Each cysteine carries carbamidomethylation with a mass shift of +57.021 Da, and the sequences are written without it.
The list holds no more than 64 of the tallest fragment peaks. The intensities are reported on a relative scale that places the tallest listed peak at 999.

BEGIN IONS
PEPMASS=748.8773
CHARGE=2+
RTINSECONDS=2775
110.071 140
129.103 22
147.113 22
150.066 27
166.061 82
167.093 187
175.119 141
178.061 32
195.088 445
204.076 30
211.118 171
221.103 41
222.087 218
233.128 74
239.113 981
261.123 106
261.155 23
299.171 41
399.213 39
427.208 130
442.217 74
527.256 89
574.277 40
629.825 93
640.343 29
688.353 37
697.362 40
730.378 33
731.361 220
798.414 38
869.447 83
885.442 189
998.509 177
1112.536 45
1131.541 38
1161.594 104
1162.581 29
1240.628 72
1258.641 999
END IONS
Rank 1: THPYISTGLHENK
Confidence in the match: near certain, 99%
Modifications: none | Monoisotopic mass: 1495.7419 Da | Precursor mass error: -1.3 ppm | Share of listed intensity explained: 60% | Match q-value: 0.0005 | Observed mass: 1495.740 Da | Order not shown by the fragments: T1-H2, Y4-I5, H10-E11
Identified fragments: imm H = 110.07, y1-H2O = 129.10, y1 = 147.11, a2 = 211.12, b2-H2O = 221.10, int(PY-CO) = 233.13, b2 = 239.11, int(PY) = 261.12, y2 = 261.16, y4 = 527.26, y11++ = 629.83, y5 = 640.34, y6 = 697.36, y7 = 798.41, y8 = 885.44, y10 = 1161.59, y11-H2O = 1240.63, y11 = 1258.64

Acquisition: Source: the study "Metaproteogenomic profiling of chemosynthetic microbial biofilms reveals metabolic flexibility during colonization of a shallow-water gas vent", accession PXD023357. The sample: organism: microbial mat metagenome (Epsilon- and Gammaproteobacteria); material: filamentous microbial biofilm; setting: shallow-water marine gas vent, about 3 m depth; extract: total protein, Laemmli buffer and urea, in-gel trypsin digest; method: label-free nanoLC-MS/MS, C18, Q Exactive HF, data-dependent acquisition. Protein digestion was performed with trypsin.